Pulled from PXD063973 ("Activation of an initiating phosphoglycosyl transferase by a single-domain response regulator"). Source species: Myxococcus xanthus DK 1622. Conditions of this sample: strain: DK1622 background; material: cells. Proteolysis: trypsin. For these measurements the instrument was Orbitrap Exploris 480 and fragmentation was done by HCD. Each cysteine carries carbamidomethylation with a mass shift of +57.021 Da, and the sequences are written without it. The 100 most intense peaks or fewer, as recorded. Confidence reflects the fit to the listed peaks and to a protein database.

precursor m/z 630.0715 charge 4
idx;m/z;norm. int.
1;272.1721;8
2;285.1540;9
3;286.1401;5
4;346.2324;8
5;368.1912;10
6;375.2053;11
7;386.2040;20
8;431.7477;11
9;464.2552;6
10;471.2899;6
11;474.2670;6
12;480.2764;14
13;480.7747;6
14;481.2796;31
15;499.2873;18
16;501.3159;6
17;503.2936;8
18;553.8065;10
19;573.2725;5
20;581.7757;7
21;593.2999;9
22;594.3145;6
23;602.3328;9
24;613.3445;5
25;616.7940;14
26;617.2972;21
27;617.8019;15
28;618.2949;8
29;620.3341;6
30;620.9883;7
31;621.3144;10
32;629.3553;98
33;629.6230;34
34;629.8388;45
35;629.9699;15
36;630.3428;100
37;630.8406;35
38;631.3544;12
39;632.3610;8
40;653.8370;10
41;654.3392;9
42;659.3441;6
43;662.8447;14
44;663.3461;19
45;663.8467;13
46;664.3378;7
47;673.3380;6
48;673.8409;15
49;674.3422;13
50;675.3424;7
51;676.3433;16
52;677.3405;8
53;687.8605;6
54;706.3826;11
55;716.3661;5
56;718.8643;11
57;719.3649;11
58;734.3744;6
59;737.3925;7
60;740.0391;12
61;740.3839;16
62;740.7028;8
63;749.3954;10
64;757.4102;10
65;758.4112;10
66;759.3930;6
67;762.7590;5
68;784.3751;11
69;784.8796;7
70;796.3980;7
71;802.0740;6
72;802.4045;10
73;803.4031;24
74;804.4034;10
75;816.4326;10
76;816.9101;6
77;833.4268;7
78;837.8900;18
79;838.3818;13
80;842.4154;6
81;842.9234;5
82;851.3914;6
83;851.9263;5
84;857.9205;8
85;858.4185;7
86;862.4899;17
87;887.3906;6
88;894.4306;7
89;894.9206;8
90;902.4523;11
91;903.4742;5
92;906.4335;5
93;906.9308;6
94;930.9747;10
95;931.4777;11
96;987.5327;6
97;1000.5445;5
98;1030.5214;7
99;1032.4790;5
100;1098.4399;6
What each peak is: [(803.4031, "y7"), (663.3461, "b12++ 13C"), (862.4899, "b8"), (662.8447, "b12++"), (480.2764, "b9++"), (663.8467, "b12++ 13C2"), (375.2053, "b7++"), (431.7477, "b8++"), (902.4523, "y8"), (804.4034, "y7 13C"), (553.8065, "b10++"), (749.3954, "b7"), (653.8370, "b12-H2O++"), (602.3328, "y5"), (654.3392, "b12-H2O++ 13C"), (1030.5214, "y9"), (474.2670, "y4"), (480.7747, "b9++ 13C"), (716.3661, "y6")]
Assignment: RAHVVADLPFMSYQVSNQEAVR - very strong
Mods: none | Molecular formula: C110H173N33O33S | Calculated mass: 2516.2594 Da | Error: -1.0 ppm | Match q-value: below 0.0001 | Source protein: 3-methyl-2-oxobutanoate hydroxymethyltransferase (panB, Q1DAN9) | Taxon: Myxococcus xanthus | Precursor neutral mass: 2516.257 Da | Order not fixed by the main ion series: R1-D7, M11-S12, E19-R22